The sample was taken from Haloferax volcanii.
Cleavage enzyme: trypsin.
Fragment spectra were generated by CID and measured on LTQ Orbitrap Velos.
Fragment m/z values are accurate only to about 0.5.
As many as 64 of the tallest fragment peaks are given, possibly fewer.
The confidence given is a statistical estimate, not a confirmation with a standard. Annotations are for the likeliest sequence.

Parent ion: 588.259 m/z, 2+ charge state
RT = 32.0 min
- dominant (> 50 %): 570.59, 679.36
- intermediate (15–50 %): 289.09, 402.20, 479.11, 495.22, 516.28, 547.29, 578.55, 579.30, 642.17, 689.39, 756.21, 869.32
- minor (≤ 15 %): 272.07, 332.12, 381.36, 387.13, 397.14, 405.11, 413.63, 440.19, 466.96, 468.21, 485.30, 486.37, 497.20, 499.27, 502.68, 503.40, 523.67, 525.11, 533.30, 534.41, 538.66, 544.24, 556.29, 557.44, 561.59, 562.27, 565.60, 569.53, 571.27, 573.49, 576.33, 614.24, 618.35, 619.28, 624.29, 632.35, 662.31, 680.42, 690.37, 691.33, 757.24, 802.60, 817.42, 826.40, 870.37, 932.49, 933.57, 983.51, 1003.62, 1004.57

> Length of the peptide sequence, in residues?
Residues: 9.

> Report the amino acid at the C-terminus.
That is arginine (R).

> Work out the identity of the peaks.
{"y(2)": 289.09, "b(3)-H2O": 332.12, "y(3)": 402.20, "y(6)++": 413.63, "b(4)-H2O": 479.11, "y(7)++": 495.22, "b(4)": 497.20, "y(4)-NH3": 499.27, "y(4)": 516.28, "p-H2O++": 579.30, "b(5)-H2O": 642.17, "y(5)-NH3": 662.31, "y(5)": 679.36, "y(5) iso1": 680.42, "b(6)-H2O": 756.21, "y(6)": 826.40, "b(7)-H2O": 869.32}

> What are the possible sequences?
EGYM[+15.9949]YNLNR (confident, 99%)

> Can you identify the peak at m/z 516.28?
The peak at m/z 516.28 is the ion y(4), which here means the last 4 residues (NLNR), charge 1+.

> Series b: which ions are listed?
b4.